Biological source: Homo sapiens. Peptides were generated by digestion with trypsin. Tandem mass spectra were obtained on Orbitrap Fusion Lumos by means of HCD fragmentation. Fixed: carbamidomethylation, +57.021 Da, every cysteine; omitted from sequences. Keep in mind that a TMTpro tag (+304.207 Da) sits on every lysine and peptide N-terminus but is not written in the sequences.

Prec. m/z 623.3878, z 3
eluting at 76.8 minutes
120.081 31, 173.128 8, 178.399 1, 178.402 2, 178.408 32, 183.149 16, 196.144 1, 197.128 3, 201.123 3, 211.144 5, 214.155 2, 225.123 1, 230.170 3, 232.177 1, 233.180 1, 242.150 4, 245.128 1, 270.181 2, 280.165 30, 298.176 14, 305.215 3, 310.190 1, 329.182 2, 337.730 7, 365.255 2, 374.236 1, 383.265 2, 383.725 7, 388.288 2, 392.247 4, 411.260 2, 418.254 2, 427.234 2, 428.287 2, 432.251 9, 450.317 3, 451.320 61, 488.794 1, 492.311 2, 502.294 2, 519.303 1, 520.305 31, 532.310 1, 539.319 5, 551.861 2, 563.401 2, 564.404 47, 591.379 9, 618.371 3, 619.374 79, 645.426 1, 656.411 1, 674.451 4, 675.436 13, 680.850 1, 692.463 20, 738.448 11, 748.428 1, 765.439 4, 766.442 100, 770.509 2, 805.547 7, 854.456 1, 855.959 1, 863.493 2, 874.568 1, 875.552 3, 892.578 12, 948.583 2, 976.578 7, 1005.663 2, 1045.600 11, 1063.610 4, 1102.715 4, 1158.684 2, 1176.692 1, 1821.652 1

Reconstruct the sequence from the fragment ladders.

A precursor at m/z 623.3878 with charge 3+ means a neutral mass of 1867.142 Da.

y series, read from the C-terminus, starting from water plus a proton (19.018):
y1 451.320: +432.302 = K(+304.21)
y2 564.404: +113.084 = L/I
y3 692.463: +128.059 = Q
y4 805.547: +113.084 = L/I
y5 892.578: +87.031 = S
y6 1005.663: +113.085 = L/I
y7 1102.715: +97.052 = P
The whole peptide (MH+) lies 765.43 above the last y ion, matching an unresolved gap

b series, N-terminal end first, starting from the mass of a proton (1.007):
b1 392.247: +391.240 = S with the terminal +304.21
b2 520.305: +128.058 = Q
b3 619.374: +99.069 = V
b4 766.442: +147.068 = F
b5 863.493: +97.051 = P
b6 976.578: +113.085 = L/I
b7 1063.610: +87.032 = S
b8 1176.692: +113.082 = L/I
Delta mass, final b ion to full peptide (MH+ minus water): 673.45 = an unresolved gap

With a calculated mass of 1867.143 Da, SQVFPLSLQLK is the matched peptide. The mass differences alone cannot distinguish L from I.

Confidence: 0.99
Assignments: 766.44 -> b4+, 619.37 -> b3+, 451.32 -> y1+, 564.40 -> y2+, 520.31 -> b2+, 120.08 -> imm F, 280.17 -> internal-PLS-H2O, 692.46 -> y3+, 183.15 -> internal-PL-CO, 298.18 -> internal-PLS, 675.44 -> y3-NH3+, 892.58 -> y5+, 1045.60 -> b7-H2O+, 738.45 -> a4+, 591.38 -> a3+, 173.13 -> internal-LS-CO, 976.58 -> b6+, 805.55 -> y4+, 539.32 -> internal-PLSLQ, 211.14 -> internal-PL, 1063.61 -> b7+, 392.25 -> b1+, 1102.72 -> y7+, 674.45 -> y3-H2O+, 242.15 -> internal-LQ, 201.12 -> internal-LS, 305.22 -> cleaved tag, 875.55 -> y5-NH3+, 502.29 -> b2-H2O+, 948.58 -> a6+, 551.86 -> y7++, 1158.68 -> b8-H2O+, 329.18 -> internal-SLQ, 1005.66 -> y6+, 214.16 -> internal-LQ-CO, 492.31 -> a2+, 863.49 -> b5+, 411.26 -> internal-PLSL, 748.43 -> b4-H2O+, 1176.69 -> b8+, 245.13 -> internal-FP, 874.57 -> y5-H2O+